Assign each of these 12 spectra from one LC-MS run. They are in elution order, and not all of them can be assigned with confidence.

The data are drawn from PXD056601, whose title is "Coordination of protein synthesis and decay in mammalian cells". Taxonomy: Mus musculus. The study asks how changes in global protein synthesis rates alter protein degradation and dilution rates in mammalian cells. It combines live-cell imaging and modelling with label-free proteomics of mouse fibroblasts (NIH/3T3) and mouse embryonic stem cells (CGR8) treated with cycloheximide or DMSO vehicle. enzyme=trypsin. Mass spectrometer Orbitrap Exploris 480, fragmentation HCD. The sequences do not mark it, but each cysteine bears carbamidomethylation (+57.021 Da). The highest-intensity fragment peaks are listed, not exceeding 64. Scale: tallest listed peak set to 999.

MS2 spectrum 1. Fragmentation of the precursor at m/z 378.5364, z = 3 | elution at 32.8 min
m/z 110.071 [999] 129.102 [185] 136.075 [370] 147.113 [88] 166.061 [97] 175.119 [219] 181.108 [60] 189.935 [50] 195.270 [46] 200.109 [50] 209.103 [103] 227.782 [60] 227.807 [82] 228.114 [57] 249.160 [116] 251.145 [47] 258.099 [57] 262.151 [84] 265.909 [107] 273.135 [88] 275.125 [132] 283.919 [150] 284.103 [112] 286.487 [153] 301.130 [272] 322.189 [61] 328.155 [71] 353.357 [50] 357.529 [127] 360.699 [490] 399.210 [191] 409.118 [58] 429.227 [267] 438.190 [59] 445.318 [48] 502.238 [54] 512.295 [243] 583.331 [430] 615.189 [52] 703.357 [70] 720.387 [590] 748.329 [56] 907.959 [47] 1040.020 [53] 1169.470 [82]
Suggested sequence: IYHHALHSR
Estimated confidence: 99%
Alternative assignments: none in contention
Mods: none
Measured neutral mass: 1132.587 Da
Order not fixed by the main ion series: I1-Y2
Labelled peaks: 175.119 y1, 262.151 y2, 399.210 y3, 200.109 y3²⁺, 512.295 y4, 583.331 y5, 720.387 y6, 360.699 y6²⁺, 429.227 y7²⁺, 286.487 y7³⁺, 703.357 y6-NH3, 249.160 a2, 181.108 HA-CO internal, 209.103 HA internal, 273.135 YH-CO internal, 275.125 HH internal, 301.130 YH internal, 322.189 HAL internal, 438.190 YHH internal, 110.071 immonium H, 136.075 immonium Y

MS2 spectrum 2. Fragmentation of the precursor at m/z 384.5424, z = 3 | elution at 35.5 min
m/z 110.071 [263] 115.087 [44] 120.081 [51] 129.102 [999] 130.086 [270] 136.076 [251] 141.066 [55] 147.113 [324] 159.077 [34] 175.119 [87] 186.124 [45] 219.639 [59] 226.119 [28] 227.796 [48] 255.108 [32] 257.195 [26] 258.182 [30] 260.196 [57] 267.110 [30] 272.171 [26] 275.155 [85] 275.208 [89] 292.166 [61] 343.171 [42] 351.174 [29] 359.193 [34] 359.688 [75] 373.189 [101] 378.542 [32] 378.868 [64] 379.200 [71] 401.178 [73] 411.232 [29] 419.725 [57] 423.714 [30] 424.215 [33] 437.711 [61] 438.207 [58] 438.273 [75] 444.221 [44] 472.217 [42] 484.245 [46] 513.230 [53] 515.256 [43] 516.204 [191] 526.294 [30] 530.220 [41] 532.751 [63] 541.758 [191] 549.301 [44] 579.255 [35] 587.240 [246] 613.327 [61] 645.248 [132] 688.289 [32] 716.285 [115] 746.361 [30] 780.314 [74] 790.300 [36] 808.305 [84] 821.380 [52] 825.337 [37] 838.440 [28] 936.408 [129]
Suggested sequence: QGKPQSHELK
Estimated confidence: 99%
Alternative assignments: none in contention
Mods: none
Measured neutral mass: 1150.605 Da
Order not fixed by the main ion series: Q1-K3, H7-E8
Labelled peaks: 147.113 y1, 260.196 y2, 526.294 y4, 613.327 y5, 838.440 y7, 419.725 y7²⁺, 411.232 b4, 129.102 y1-H2O, 130.086 y1-NH3, 746.361 b7-NH3, 373.189 b7-H2O²⁺, 437.711 b8-H2O²⁺, 438.207 b8-NH3²⁺, 378.542 precursor-H2O³⁺, 378.868 precursor-NH3³⁺, 110.071 immonium H, 379.200 precursor-NH3³⁺ isotope

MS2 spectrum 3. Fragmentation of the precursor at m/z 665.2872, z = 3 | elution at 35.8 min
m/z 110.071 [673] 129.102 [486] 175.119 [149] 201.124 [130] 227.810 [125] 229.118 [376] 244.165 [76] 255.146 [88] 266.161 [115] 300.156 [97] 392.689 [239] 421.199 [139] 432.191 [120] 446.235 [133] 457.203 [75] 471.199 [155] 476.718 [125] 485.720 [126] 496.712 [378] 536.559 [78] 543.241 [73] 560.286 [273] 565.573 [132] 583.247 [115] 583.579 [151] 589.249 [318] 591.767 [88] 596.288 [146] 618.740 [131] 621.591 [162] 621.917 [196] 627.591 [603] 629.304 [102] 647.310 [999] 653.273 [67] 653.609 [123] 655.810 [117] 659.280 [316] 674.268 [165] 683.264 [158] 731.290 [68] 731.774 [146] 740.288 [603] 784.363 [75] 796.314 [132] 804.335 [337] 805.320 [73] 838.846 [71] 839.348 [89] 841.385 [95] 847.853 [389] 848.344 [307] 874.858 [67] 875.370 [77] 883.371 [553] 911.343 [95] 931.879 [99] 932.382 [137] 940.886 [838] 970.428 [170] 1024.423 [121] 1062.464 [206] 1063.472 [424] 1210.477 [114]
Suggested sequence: IDASKNEEDEGHSNSSPR and a sodium ion in place of a proton (+21.982 Da), position not fixed by the fragments
Estimated confidence: 90%
Alternative assignments: none in contention
Measured neutral mass: 1992.840 Da
Labelled peaks: 175.119 y1, 446.235 y4, 647.310 y6, 784.363 y7, 392.689 y7²⁺, 841.385 y8, 421.199 y8²⁺, 970.428 y9, 485.720 y9²⁺, 618.740 y11²⁺, 683.264 y12²⁺, 740.288 y13²⁺, 804.335 y14²⁺, 847.853 y15²⁺, 565.573 y15³⁺, 883.371 y16²⁺, 589.249 y16³⁺, 940.886 y17²⁺, 627.591 y17³⁺, 229.118 b2, 300.156 b3, 1024.423 b9, 1210.477 b11, 674.268 b12²⁺, 255.146 y2-NH3, 629.304 y6-H2O, 476.718 y9-H2O²⁺, 731.290 y13-H2O²⁺, 731.774 y13-NH3²⁺, 838.846 y15-H2O²⁺, 839.348 y15-NH3²⁺, 874.858 y16-NH3²⁺, 931.879 y17-H2O²⁺, 201.124 a2, 659.280 precursor-H2O³⁺, 110.071 immonium H, 932.382 y17-H2O²⁺ isotope

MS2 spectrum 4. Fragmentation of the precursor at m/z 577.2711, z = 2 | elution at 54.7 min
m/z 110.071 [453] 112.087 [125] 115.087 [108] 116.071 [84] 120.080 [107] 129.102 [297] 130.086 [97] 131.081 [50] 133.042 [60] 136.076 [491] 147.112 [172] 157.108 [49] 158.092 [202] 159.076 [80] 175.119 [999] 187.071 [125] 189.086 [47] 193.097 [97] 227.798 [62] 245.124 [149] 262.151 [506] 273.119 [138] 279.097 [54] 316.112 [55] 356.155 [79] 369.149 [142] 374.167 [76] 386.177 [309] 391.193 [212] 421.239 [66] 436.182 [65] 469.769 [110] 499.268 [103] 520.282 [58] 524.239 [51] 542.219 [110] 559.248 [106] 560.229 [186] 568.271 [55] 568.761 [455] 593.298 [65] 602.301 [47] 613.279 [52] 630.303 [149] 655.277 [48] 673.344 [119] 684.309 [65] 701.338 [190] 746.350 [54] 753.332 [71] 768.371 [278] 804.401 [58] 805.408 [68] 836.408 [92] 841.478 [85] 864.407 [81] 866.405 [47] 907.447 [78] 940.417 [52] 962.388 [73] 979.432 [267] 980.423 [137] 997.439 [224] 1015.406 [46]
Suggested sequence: RGGDLMAYDR
Estimated confidence: 99%
Alternative assignments: none in contention
Mods: none
Measured neutral mass: 1152.528 Da
Order not fixed by the main ion series: G3-D4
Labelled peaks: 175.119 y1, 524.239 y4, 655.277 y5, 768.371 y6, 940.417 y8, 997.439 y9, 386.177 b4, 499.268 b5, 630.303 b6, 701.338 b7, 864.407 b8, 979.432 b9, 157.108 y1-H2O, 158.092 y1-NH3, 273.119 y2-NH3, 436.182 y3-NH3, 980.423 y9-NH3, 369.149 b4-NH3, 613.279 b6-NH3, 684.309 b7-NH3, 673.344 a7, 836.408 a8, 568.271 precursor-H2O²⁺, 568.761 precursor-NH3²⁺, 279.097 YD internal, 112.087 immonium R-NH3, 136.076 immonium Y

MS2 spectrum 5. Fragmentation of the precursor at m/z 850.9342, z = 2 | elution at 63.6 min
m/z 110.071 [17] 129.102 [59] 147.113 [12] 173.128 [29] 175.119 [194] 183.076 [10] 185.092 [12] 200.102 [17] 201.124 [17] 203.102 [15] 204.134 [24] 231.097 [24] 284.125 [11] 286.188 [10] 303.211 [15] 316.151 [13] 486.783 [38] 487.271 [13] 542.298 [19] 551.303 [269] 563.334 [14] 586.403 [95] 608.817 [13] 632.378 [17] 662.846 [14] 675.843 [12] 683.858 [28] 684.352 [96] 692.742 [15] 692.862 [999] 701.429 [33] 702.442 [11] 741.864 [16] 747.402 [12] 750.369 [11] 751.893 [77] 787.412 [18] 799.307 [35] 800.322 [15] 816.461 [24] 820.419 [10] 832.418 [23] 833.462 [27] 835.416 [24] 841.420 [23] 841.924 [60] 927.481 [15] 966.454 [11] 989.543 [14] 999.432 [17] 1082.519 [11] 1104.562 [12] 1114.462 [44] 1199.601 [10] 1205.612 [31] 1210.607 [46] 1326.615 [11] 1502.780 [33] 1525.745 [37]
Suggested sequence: SLDPADERDDVLAKR via the M+1 peak
Estimated confidence: 99%
Alternative assignments: none in contention
Mods: none
Measured neutral mass: 1699.854 Da (M+1 peak)
Order not fixed by the main ion series: S1-L2, P4-A5, V11-L12
Labelled peaks: 175.119 y1, 303.211 y2, 586.403 y5, 701.429 y6, 816.461 y7, 486.783 y8²⁺, 551.303 y9²⁺, 608.817 y10²⁺, 692.862 y12²⁺, 750.369 y13²⁺, 201.124 b2, 316.151 b3, 999.432 b9, 1114.462 b10, 1326.615 b12, 1525.745 b14, 286.188 y2-NH3, 542.298 y9-H2O²⁺, 1199.601 y10-NH3, 683.858 y12-H2O²⁺, 684.352 y12-NH3²⁺, 741.864 y13-NH3²⁺, 173.128 a2, 841.420 precursor-H2O²⁺, 841.924 precursor-NH3²⁺, 284.125 DPA internal

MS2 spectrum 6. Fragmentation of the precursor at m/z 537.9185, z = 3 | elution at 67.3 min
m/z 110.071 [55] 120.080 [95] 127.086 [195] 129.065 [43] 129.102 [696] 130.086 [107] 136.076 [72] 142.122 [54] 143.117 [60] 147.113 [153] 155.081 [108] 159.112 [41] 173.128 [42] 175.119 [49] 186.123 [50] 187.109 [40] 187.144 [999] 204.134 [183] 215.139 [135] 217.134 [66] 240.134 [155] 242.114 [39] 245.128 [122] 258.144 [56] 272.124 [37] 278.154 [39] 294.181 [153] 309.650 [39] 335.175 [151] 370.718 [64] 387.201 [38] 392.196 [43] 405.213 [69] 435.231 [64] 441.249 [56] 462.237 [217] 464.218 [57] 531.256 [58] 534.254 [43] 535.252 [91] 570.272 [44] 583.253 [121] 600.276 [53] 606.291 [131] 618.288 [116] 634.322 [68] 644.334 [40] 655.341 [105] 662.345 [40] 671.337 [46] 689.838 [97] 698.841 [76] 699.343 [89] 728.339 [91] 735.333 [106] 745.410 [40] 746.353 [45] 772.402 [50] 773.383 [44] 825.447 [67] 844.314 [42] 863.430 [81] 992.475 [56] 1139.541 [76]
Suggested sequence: GPSLKGDLGASS(+79.97)PSMK
Estimated confidence: 90%
Alternative assignments: GPSLKGDLGAS(+79.97)SPSMK - 5%
The fragments leave the site open.
Mods: phosphorylation on S12
Measured neutral mass: 1610.734 Da
Order not fixed by the main ion series: G1-P2, L4-D7, L8-G9, A10-S12, P13-S14
Labelled peaks under the best match: 147.113 y1, 278.154 y2, 462.237 y4, 155.081 b2, 242.114 b3, 655.341 b7, 825.447 b9, 129.102 y1-H2O, 130.086 y1-NH3, 531.256 y5-H3PO4, 618.288 y6-H3PO4, 309.650 y6-H3PO4²⁺, 746.353 y8-H3PO4, 127.086 a2

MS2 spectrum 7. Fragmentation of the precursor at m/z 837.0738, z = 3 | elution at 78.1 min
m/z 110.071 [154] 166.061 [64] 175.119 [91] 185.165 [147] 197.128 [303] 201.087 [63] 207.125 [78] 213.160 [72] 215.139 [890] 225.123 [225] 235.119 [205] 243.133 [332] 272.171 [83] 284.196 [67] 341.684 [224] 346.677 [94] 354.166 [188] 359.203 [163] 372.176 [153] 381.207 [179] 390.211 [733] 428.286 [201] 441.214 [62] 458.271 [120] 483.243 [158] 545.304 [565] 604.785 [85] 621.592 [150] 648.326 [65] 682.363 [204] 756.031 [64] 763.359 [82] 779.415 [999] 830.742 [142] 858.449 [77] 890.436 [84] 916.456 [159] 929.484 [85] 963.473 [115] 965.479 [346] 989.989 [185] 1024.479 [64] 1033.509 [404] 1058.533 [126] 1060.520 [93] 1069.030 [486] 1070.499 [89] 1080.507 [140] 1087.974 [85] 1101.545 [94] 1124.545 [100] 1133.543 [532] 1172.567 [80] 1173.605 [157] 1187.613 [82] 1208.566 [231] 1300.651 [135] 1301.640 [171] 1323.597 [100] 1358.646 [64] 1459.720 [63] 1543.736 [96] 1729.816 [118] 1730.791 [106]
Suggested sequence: ELEASFGRPVVDGADGEPHSVSPR via the M+1 peak
Estimated confidence: 90%
Alternative assignments: none in contention
Mods: none
Measured neutral mass: 2508.200 Da (M+1 peak)
Order not fixed by the main ion series: E1-L2, G7-R8, P9-V11, G13-A14, G16-E17
Labelled peaks: 175.119 y1, 272.171 y2, 359.203 y3, 458.271 y4, 545.304 y5, 682.363 y6, 341.684 y6²⁺, 779.415 y7, 390.211 y7²⁺, 965.479 y9, 483.243 y9²⁺, 1080.507 y10, 1208.566 y12, 604.785 y12²⁺, 1323.597 y13, 916.456 y18²⁺, 989.989 y19²⁺, 1033.509 y20²⁺, 1069.030 y21²⁺, 1133.543 y22²⁺, 756.031 y22³⁺, 243.133 b2, 372.176 b3, 890.436 b8, 1300.651 b12, 1543.736 b15, 1729.816 b17, 381.207 y7-H2O²⁺, 1060.520 y21-NH3²⁺, 1124.545 y22-H2O²⁺, 225.123 b2-H2O, 354.166 b3-H2O, 215.139 a2, 830.742 precursor-H2O³⁺, 197.128 PV internal, 201.087 EA internal, 207.125 PH-CO internal, 235.119 PH internal, 110.071 immonium H

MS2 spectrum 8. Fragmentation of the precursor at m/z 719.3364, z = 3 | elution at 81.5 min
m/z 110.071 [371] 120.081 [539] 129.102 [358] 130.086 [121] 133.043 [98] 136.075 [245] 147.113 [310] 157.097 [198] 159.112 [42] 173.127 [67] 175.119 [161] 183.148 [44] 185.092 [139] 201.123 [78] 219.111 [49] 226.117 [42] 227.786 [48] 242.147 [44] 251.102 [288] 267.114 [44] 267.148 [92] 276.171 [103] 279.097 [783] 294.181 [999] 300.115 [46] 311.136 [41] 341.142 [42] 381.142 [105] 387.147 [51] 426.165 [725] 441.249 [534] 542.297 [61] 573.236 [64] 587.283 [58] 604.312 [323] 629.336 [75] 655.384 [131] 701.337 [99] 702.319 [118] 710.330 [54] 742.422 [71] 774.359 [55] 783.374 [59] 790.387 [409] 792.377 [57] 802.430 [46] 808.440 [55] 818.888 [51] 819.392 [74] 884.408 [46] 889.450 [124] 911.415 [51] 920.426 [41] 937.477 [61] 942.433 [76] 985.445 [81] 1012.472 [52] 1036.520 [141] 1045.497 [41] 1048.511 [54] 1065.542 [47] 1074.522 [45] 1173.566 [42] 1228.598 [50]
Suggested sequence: SPSDMATSGFHFVPCETKR via the M+2 peak
Estimated confidence: 90%
Alternative assignments: none in contention
Mods: only the fixed ones
Measured neutral mass: 2154.987 Da (M+2 peak)
Order not fixed by the main ion series: S1-P2, S3-D4, T7-F10, P14-K18
Labelled peaks: 175.119 y1, 790.387 y6, 889.450 y7, 1036.520 y8, 1173.566 y9, 587.283 y9²⁺, 783.374 y13²⁺, 818.888 y14²⁺, 884.408 y15²⁺, 985.445 y17²⁺, 185.092 b2, 387.147 b4, 774.359 y13-H2O²⁺, 157.097 a2, 300.115 PSD internal, 110.071 immonium H, 120.081 immonium F, 133.043 immonium C(cam), 819.392 y14²⁺ isotope

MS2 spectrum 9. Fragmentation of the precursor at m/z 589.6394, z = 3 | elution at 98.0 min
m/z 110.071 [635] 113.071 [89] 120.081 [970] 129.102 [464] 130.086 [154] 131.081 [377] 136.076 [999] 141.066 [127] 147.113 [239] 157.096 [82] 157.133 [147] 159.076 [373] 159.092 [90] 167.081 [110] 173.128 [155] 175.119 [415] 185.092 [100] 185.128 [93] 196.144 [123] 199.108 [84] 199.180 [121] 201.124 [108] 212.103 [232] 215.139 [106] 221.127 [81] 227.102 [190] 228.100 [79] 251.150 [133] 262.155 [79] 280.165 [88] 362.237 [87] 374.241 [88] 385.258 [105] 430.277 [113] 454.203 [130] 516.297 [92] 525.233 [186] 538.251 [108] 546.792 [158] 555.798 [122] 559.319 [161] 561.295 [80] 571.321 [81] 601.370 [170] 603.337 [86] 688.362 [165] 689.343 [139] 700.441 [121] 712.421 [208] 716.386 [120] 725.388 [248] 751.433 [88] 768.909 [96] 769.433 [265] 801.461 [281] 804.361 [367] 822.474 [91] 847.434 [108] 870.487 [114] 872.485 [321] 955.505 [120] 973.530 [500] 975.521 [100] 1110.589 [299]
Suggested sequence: ASASPELHTALEELAAR via the M+1 peak
Estimated confidence: 99%
Alternative assignments: none in contention
Mods: none
Measured neutral mass: 1765.896 Da (M+1 peak)
Order not fixed by the main ion series: A1-S2, P5-L7, A10-L11, L14-A16
Labelled peaks: 175.119 y1, 430.277 y4, 559.319 y5, 280.165 y5²⁺, 688.362 y6, 872.485 y8, 973.530 y9, 1110.589 y10, 555.798 y10²⁺, 725.388 y13²⁺, 768.909 y14²⁺, 159.076 b2, 546.792 y10-H2O²⁺, 603.337 y11-H2O²⁺, 716.386 y13-H2O²⁺, 141.066 b2-H2O, 212.103 b3-H2O, 525.233 b6-H2O, 131.081 a2, 157.096 SP-CO internal, 157.133 AL-CO internal, 167.081 SP-H2O internal, 185.092 SP internal, 185.128 AL internal, 199.108 PE-CO internal, 227.102 PE internal, 251.150 LH internal, 110.071 immonium H

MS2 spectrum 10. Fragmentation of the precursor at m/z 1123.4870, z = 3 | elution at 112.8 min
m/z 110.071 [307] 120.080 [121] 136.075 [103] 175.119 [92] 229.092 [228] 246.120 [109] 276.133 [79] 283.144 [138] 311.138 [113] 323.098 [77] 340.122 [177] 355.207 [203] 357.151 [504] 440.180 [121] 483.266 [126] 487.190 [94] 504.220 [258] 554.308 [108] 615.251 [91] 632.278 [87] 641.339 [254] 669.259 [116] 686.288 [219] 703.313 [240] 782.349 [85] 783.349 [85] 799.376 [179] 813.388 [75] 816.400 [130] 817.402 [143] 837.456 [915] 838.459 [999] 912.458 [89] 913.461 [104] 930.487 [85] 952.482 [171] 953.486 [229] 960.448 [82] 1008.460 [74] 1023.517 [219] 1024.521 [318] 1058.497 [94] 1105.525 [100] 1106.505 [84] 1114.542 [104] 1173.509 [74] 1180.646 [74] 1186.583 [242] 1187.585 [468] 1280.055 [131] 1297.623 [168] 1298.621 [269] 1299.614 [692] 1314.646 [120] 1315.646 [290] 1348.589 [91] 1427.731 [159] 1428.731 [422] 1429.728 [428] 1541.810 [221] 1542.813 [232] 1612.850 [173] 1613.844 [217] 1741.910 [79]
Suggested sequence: YFEMTHNVDDCGFSLN(+0.98)HPNQFFFESQR via the M+1 peak
Estimated confidence: 60%
Alternative assignments: YFEMTHN(+0.98)VDDCGFSLNHPNQFFFESQR via the M+1 peak - 15%; YFEMTHNVDDCGFSLNHPNQFFFESQR via the M+2 peak - 10%
Deamidation and a 13C precursor both add about 1 Da.
Measured neutral mass: 3367.439 Da (M+1 peak)
Labelled peaks under the best match: 175.119 y1, 813.388 y6, 960.448 y7, 1299.614 y10, 1173.509 y19²⁺, 1280.055 y21²⁺, 1348.589 y22²⁺, 311.138 b2, 440.180 b3, 283.144 a2, 110.071 immonium H, 120.080 immonium F, 136.075 immonium Y

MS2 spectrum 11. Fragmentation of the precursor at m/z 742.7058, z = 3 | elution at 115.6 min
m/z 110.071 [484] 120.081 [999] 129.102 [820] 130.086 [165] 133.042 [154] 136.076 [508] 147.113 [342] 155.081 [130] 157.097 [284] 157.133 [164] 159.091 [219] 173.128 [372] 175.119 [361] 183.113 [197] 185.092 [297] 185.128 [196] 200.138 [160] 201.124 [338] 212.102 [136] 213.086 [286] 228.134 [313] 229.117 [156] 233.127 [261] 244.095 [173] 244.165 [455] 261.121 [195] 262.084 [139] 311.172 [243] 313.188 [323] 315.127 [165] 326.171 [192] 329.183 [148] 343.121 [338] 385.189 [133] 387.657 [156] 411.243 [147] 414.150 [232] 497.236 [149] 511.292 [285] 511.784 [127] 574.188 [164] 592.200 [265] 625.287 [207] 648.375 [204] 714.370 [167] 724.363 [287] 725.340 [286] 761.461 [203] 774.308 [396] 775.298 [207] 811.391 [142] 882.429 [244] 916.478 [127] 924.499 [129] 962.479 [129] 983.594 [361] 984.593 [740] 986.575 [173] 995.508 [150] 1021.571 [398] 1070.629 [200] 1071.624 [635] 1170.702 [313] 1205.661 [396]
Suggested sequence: CTNSEVTVQPSPYLSFGLPK via the M+2 peak
Estimated confidence: 90%
Alternative assignments: none in contention
Mods: only the fixed ones
Measured neutral mass: 2225.096 Da (M+2 peak)
Order not fixed by the main ion series: C1-T2, N3-E5, V6-Q9, P10-S11, P12-Y13, S15-L18
Labelled peaks: 147.113 y1, 244.165 y2, 648.375 y6, 761.461 y7, 1021.571 y9, 511.292 y9²⁺, 1205.661 y11, 262.084 b2, 592.200 b5, 129.102 y1-H2O, 130.086 y1-NH3, 916.478 y17-NH3²⁺, 574.188 b5-H2O, 774.308 b7-H2O, 775.298 b7-NH3, 133.042 a1, 311.172 TVQ-H2O internal, 329.183 TVQ internal, 120.081 immonium F, 136.076 immonium Y

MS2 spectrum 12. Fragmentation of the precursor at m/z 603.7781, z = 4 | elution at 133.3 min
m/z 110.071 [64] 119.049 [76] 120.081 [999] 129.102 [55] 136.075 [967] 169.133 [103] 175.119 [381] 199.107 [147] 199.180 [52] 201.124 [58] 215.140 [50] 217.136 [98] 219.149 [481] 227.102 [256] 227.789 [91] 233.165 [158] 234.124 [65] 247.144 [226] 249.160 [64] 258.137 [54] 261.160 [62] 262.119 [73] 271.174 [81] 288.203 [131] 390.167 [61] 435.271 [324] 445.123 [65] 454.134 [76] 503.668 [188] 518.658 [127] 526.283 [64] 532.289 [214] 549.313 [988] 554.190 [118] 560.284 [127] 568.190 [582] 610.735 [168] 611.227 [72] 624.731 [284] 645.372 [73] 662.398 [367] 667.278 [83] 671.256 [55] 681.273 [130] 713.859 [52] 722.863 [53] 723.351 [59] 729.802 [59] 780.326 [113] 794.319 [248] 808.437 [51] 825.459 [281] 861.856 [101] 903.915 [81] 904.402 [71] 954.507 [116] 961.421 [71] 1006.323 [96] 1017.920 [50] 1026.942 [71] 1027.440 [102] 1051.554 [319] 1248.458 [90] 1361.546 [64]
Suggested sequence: VFIMDSCDELIPEYLNFIR with a calcium ion in place of two protons (+37.947 Da) (unlocalised)
Estimated confidence: 90%
Alternative assignments: none in contention
Measured neutral mass: 2411.083 Da
Labelled peaks: 175.119 y1, 288.203 y2, 435.271 y3, 549.313 y4, 662.398 y5, 825.459 y6, 954.507 y7, 1051.554 y8, 526.283 y8²⁺, 903.915 y14²⁺, 961.421 y15²⁺, 1026.942 y16²⁺, 247.144 b2, 1006.323 b8, 1248.458 b10, 1361.546 b11, 271.174 y2-NH3, 532.289 y4-NH3, 645.372 y5-NH3, 808.437 y6-NH3, 1017.920 y16-H2O²⁺, 219.149 a2, 199.107 PE-CO internal, 227.102 PE internal, 233.165 FI-CO internal, 234.124 NF-CO internal, 261.160 FI internal, 262.119 NF internal, 390.167 PEY internal, 120.081 immonium F, 136.075 immonium Y, 1027.440 y16²⁺ isotope